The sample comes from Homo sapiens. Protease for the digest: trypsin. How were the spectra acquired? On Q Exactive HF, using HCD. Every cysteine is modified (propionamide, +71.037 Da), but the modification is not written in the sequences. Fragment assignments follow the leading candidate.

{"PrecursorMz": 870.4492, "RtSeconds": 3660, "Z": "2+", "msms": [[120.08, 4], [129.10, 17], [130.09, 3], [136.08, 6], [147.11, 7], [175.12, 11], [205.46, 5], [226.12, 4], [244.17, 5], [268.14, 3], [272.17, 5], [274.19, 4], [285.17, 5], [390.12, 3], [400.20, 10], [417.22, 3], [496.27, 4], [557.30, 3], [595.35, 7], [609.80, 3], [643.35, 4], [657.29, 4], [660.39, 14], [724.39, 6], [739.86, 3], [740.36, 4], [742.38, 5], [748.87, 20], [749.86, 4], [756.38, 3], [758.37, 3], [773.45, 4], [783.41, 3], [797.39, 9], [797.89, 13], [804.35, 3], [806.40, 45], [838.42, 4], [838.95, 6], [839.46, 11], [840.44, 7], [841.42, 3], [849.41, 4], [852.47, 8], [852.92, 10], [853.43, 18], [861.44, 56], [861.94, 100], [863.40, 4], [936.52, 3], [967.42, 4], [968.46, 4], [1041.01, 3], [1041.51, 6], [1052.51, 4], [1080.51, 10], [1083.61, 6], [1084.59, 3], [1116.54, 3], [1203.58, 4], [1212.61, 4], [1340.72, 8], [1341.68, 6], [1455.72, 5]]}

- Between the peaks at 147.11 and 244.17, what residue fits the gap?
  Difference 97.06, in line with proline (P) (residue mass 97.05).

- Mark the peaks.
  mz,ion
147.11,y1 +K
244.17,y2 +P
660.39,y5 +PYR
936.52,y7 +YI
1083.61,y8 +F
1340.72,y10 +QE
1455.72,y11 +D
285.17,b2 +QR
400.20,b3 +D
657.29,b5 +QE
804.35,b6 +F
967.42,b7 +Y
1080.51,b8 +I
748.87,b11++ +PYR
797.39,b12++ +P
129.10,y1-H2O
130.09,y1-NH3
643.35,y5-NH3
797.89,y12-NH3++
268.14,b2-NH3
739.86,b11-H2O++
740.36,b11-NH3++
1052.51,a8
861.44,prec-H2O++
861.94,prec-NH3++
417.22,PYR internal
120.08,immonium F
136.08,immonium Y

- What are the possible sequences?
  QRDQEFYIPYRPK
Confidence: 0.99

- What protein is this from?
  ATP-dependent RNA helicase DDX54 (DDX54, Q8TDD1), residues 675 to 687.

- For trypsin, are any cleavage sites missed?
  1, on the C-terminal side of R2.

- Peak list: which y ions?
  y1, y2, y5, y7, y8, y10 and y11.

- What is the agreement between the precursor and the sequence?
  The calculated m/z comes out at 870.4468, for an error of +2.7 ppm.